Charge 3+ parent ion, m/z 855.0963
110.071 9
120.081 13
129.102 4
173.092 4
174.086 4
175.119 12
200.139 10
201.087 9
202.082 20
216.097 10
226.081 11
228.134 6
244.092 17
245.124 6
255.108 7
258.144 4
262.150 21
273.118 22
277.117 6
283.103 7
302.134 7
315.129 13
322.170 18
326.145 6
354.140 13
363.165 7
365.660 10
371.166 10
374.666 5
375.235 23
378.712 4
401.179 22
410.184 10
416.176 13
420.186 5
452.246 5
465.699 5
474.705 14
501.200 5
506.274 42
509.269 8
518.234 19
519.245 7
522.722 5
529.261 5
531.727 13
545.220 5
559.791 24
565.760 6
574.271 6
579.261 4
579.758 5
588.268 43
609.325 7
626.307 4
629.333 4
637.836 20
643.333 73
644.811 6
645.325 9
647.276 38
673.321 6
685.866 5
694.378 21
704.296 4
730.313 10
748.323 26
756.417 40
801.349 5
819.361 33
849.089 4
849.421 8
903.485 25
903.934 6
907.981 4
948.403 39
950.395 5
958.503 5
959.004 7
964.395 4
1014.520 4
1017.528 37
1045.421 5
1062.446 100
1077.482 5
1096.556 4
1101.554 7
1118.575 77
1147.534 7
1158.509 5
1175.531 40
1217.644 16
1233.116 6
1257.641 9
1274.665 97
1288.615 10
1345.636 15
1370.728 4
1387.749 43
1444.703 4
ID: [+42.0106]-GNSAFETAENILGVTNFIHMLSR
Probability: 90%
Elemental formula: C112H175N31O36S; Species: Homo sapiens; Precursor neutral mass: 2562.267 Da; Stretches of unproven order: G1-A4, F5-E6, A8-I11
Interpreted peaks: [(1274.665, "y11"), (1118.575, "y9"), (643.333, "y5"), (1387.749, "y12"), (506.274, "y4"), (756.417, "y6"), (1017.528, "y8"), (903.485, "y7"), (559.791, "y9^2+"), (375.235, "y3"), (273.118, "a3"), (262.150, "y2"), (694.378, "y12^2+"), (637.836, "y11^2+"), (202.082, "internal NS"), (322.170, "y5^2+"), (244.092, "internal EN"), (1217.644, "y10"), (315.129, "internal AEN"), (416.176, "internal TAEN"), (354.140, "b4-H2O"), (120.081, "immonium F"), (175.119, "y1"), (226.081, "internal EN-H2O"), (200.139, "internal NI-CO"), (216.097, "internal TN"), (201.087, "internal AE"), (110.071, "immonium H"), (1257.641, "y11-NH3"), (849.421, "precursor-NH3^3+"), (509.269, "y8^2+"), (609.325, "y10^2+"), (959.004, "y17^2+ isotope"), (302.134, "internal ETA"), (363.165, "internal TNF"), (1101.554, "y9-NH3"), (283.103, "b3-H2O"), (277.117, "internal FE"), (228.134, "internal NI"), (245.124, "y2-NH3"), (452.246, "y7^2+"), (958.503, "y17^2+"), (420.186, "internal NSAF"), (1045.421, "b10-H2O"), (529.261, "internal FIHM"), (1158.509, "b11-H2O"), (685.866, "y12-NH3^2+"), (173.092, "internal TA"), (174.086, "internal NS-CO"), (1096.556, "y19^2+"), (907.981, "y16^2+"), (378.712, "y6^2+"), (1014.520, "y18-NH3^2+"), (258.144, "internal GVT"), (849.089, "precursor-H2O^3+"), (626.307, "y5-NH3"), (1370.728, "y12-NH3")]

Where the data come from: Origin (species): Homo sapiens. The peptides come from proteins digested with trypsin. Peptide fragmentation: HCD.